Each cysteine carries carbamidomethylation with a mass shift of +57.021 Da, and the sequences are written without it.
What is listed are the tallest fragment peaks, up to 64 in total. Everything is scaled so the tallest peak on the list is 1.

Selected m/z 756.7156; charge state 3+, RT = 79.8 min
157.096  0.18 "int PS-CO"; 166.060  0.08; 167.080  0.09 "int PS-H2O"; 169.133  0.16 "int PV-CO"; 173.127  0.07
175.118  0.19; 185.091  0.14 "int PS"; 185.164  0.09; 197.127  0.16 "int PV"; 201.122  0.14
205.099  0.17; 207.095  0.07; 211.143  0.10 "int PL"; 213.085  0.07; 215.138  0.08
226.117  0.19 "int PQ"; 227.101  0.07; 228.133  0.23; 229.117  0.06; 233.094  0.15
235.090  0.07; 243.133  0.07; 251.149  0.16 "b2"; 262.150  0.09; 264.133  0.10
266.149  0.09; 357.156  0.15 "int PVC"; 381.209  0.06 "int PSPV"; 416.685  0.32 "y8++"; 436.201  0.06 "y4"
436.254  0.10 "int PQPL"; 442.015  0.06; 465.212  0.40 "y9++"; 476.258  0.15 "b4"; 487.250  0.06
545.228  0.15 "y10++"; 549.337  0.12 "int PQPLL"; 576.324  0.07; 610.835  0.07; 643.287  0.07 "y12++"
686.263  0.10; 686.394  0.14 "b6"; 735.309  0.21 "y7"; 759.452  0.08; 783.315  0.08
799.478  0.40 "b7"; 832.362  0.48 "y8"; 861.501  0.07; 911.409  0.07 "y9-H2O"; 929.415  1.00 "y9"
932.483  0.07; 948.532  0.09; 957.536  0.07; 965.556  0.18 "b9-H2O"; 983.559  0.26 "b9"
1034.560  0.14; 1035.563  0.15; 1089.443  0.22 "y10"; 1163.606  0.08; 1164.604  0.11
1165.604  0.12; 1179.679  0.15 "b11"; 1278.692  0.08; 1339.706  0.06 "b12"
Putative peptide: LHPQPLLPSPVCPPPSDSSDK
P(correct): 0.99
PTMs: only the fixed ones | Chemical formula: C100H158N26O32S | Matched intensity: 64% | Bonds covered: 10 of 20 | Observed mass: 2267.125 Da | Residues whose order the peaks leave open: L1-H2, P3-Q4, P5-L6, P8-S9, P10-V11, P15-D17, S18-K21

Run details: Origin (species): Sparus aurata. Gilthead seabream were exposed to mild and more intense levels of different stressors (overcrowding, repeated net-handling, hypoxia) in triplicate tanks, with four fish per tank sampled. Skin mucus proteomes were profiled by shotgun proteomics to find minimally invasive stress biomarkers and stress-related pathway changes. Experimental condition: material: skin mucus; treatment: hypoxia. Protease for the digest: trypsin. Analysis was carried out on Q Exactive.